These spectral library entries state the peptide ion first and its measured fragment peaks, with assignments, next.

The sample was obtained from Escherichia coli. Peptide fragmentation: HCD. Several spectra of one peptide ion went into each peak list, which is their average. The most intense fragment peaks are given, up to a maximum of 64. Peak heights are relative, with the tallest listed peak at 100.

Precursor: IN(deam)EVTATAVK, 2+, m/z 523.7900
74.061 3 imm. T
84.045 3 imm. E-H2O
84.081 6 imm. K-NH3
86.097 100 imm. L/I
87.056 4
88.040 2
101.071 3
102.055 3 imm. E
104.053 4
110.072 9
115.087 2
120.081 6
129.102 11 y1-H2O
130.086 5 y1-NH3
136.076 5
141.102 3
147.113 11 y1
157.133 2
158.092 12
169.097 3
173.128 6
175.119 11
183.112 5
185.165 16
186.087 7
187.107 3
201.123 19 a2
213.159 5
215.102 3
217.081 4 int(N(deam)E-CO)
229.117 11 b2
245.076 8 int(N(deam)E)
246.180 3 y2
274.187 7
317.217 3 y3
330.165 3 a3
343.160 3
344.143 3 int(N(deam)EV)
358.160 4 b3
379.711 3
418.266 4 y4
463.208 3
489.304 4 y5
563.260 5
576.292 3
590.348 13 y6
632.276 3
634.298 5
661.363 2
670.305 4
689.419 11 y7
704.349 3
705.340 3
717.387 3
747.350 3
758.414 3
818.468 5 y8
819.365 4
832.414 4
833.394 10
860.435 3
932.471 3
933.487 29 y9
947.441 3
Reliability: firm, 99%

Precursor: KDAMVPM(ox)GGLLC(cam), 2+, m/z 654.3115
97.218 11
97.224 9
102.055 7
104.053 28 imm. M
120.081 15
129.102 22
133.043 21 imm. C(cam)
136.076 14
143.117 8
147.113 14
162.022 7
175.119 7
179.048 100 y1
183.149 5
187.145 8
197.128 7
215.139 9
228.134 6 int(GGL)
233.128 15
244.128 13 b2
244.165 8
263.139 50
292.133 37 y2
295.114 6
323.144 8
343.197 8
353.155 23
367.134 6
381.189 6
399.151 6
408.222 6
442.195 21
446.204 6 b4
469.278 9
472.222 20 int(PM(ox)GGL)
517.279 7 a5
521.310 8
541.257 6
545.275 44 b5
585.304 19 int(PM(ox)GGLL)
605.303 26
699.349 17 y7-CH4SO
763.349 55 y7
776.421 27
903.402 7 b9
946.524 7
952.481 8 b10-CH4SO
1016.486 17 b10
Reliability: firm, 99%

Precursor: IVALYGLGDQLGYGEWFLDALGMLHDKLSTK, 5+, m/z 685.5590
244.131 15 int(DK)
245.112 29
248.162 10 y2
261.125 23
278.116 15 int(GYG)
284.199 49 b3
296.199 12
301.117 15 int(GDQ)
306.162 11
335.196 18 y3
342.185 10
344.185 32
360.193 11
369.289 10 a4
373.153 12 int(GEW)
376.188 19 int(FLD)
392.185 32
397.284 18 b4
405.216 10 int(ALYG)
407.159 10 int(GYGE)
448.276 10 y4
518.300 13
560.349 15 b5
565.313 38 y10 2+
576.377 15 y5
583.329 36
585.328 10
617.372 28 b6
620.325 17
621.852 29 y11 2+
657.371 44 y12 2+
691.402 13 y6
693.473 15
714.885 100 y13 2+
719.386 10
730.458 15 b7
771.427 90 y14 2+
810.435 10
827.436 13
828.456 41 y7
844.962 69 y15 2+
881.432 16
908.492 12
926.505 19
927.510 33
929.496 11 y16-NH3 2+
938.004 51 y16 2+
941.549 19 y8
975.507 11
977.581 10
978.593 24
993.514 17 y17-H2O 2+
994.516 38
1002.526 12 y17 2+
1026.592 19
1030.565 24 b10
1031.035 45 y18 2+
1112.572 10 y19 2+
1129.612 42 y10
1141.083 17 y20 2+
1242.692 11 y11
1254.643 13
1313.732 9 y12
1428.756 11 y13
Reliability: firm, 99%

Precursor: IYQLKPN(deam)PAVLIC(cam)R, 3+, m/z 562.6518
119.049 5
120.081 13
129.066 5
129.102 54
130.065 4
130.086 5
136.076 100 imm. Y
141.102 5 int(PA-CO)
147.113 4
159.092 4
169.097 6 int(PA)
173.128 12
175.119 25 y1
181.096 6
185.165 6 int(VL-CO)
196.144 8
197.129 7
199.072 3
199.181 5
201.123 6
212.103 12
213.160 5 int(VL)
214.155 10 int(QL-CO)
224.139 9
228.135 3
241.093 6
242.149 5 int(QL)
242.186 11 int(LK)
249.160 62 a2
254.149 6
270.107 5
275.103 5
277.155 13 b2
292.129 26 int(YQ)
304.145 9
327.165 4
336.133 5
338.182 44
352.234 6
405.214 14 b3
448.234 9 y3
449.219 11
524.244 7
564.308 6
571.359 4
584.829 8 y10 2+
607.282 26
655.380 3
660.385 11 y5
661.370 28
684.439 5
696.396 6
696.891 8 y12-NH3 2+
732.406 5
745.379 5
752.352 13
828.478 12 y7
829.464 18
857.495 5
858.475 4 b7
943.503 4 y8
1040.554 56 y9
1168.660 5 y10
Reliability: firm, 99%

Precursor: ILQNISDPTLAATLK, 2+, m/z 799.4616
110.072 25
120.081 20
129.102 13 y1-H2O
130.086 9 y1-NH3
136.076 14
147.113 19 y1
169.133 48
171.113 8
171.149 20
175.119 7
183.113 6
185.128 6 int(LA)
197.128 30
198.087 7
199.144 22
199.180 50 a2
200.139 11 int(NI-CO)
203.118 10
213.033 12
220.075 10
225.098 10
226.082 14
227.175 30 b2
228.134 12 int(NI)
242.150 32 int(LQ)
243.109 39 int(QN)
243.133 6
248.070 21
251.121 12
260.197 12 y2
279.116 9
301.781 24
310.212 14
311.171 16
313.186 10
333.155 6
339.166 16
341.218 9
346.212 13
355.234 26 b3
361.244 16 y3
424.255 12
432.281 19 y4
439.254 12
441.281 9 a4
452.250 14 b4-NH3
469.277 33 b4
503.319 19 y5
537.339 8
554.367 7 a5
582.360 12 b5
585.287 6
616.403 6 y6
677.372 8 y13-H2O 2+
732.395 8
814.503 93 y8
929.531 23 y9
1016.562 100 y10
1048.512 7
1120.556 12
1129.646 21 y11
1243.688 34 y12
1251.595 7
1354.720 7 y13-NH3
Reliability: firm, 99%